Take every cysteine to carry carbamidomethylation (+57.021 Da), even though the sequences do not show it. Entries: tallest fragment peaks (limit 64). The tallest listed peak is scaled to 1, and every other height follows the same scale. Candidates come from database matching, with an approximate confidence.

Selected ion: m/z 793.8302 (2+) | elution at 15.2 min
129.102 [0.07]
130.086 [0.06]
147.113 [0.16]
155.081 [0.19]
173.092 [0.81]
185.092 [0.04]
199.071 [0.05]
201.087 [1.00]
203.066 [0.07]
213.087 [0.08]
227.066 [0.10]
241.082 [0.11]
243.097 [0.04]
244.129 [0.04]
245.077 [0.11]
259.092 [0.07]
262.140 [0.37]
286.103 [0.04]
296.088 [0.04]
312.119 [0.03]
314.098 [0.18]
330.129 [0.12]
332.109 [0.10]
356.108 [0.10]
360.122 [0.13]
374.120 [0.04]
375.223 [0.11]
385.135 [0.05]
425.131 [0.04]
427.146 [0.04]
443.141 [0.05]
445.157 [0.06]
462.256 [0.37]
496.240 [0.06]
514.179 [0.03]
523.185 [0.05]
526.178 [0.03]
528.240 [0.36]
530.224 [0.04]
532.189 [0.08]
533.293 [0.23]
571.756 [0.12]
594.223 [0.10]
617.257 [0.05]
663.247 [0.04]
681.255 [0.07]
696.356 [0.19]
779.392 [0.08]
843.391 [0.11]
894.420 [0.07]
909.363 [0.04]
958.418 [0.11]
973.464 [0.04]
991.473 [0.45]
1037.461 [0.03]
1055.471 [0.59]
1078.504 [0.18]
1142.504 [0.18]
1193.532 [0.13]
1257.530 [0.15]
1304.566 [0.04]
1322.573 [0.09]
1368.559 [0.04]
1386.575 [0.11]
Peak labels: 147.113 [y1], 262.140 [y2], 375.223 [y3], 462.256 [y4], 533.293 [y5], 696.356 [y6], 843.391 [y7], 958.418 [y8], 1055.471 [y9], 528.240 [y9^2], 1142.504 [y10], 571.756 [y10^2], 1257.530 [y11], 1386.575 [y12], 201.087 [b2], 330.129 [b3], 445.157 [b4], 532.189 [b5], 129.102 [y1-H2O], 130.086 [y1-NH3], 244.129 [y2-H2O], 779.392 [y7-CH4SO], 894.420 [y8-CH4SO], 991.473 [y9-CH4SO], 1037.461 [y9-H2O], 496.240 [y9-CH4SO^2], 1078.504 [y10-CH4SO], 1193.532 [y11-CH4SO], 1322.573 [y12-CH4SO], 1368.559 [y12-H2O], 312.119 [b3-H2O], 427.146 [b4-H2O], 514.179 [b5-H2O], 173.092 [a2], 185.092 [internal SP], 203.066 [internal DS], 213.087 [internal PD], 227.066 [internal ED-H2O], 241.082 [internal EE-H2O], 245.077 [internal ED], 259.092 [internal EE], 314.098 [internal EDS-H2O], 332.109 [internal EDS], 356.108 [internal EED-H2O], 360.122 [internal PDM(ox)], 374.120 [internal EED], 523.185 [internal PDM(ox)Y], 594.223 [internal PDM(ox)YA], 681.255 [internal PDM(ox)YAS]
Top hit: AEEDSPDM(ox)YASIDK
Confidence: 99%
PTMs: oxidation on M8
Calculated monoisotopic mass: 1585.6454 Da
Mass error: +0.3 ppm
Organism: Acetivibrio thermocellus

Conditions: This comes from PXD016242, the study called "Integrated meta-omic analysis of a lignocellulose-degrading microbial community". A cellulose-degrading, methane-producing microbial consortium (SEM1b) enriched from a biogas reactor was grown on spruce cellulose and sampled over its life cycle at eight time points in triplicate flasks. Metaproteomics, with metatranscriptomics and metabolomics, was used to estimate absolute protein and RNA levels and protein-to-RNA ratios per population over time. Recorded for this sample: organism: SEM1b microbial consortium (Ruminiclostridium thermocellum, Coprothermobacter proteolyticus, Methanothermobacter thermautotrophicus and others); material: cells from culture; medium: spruce cellulose medium; time: 13 h. Protein cleavage by trypsin. Peptides were fragmented with HCD and the spectra were recorded on Q Exactive.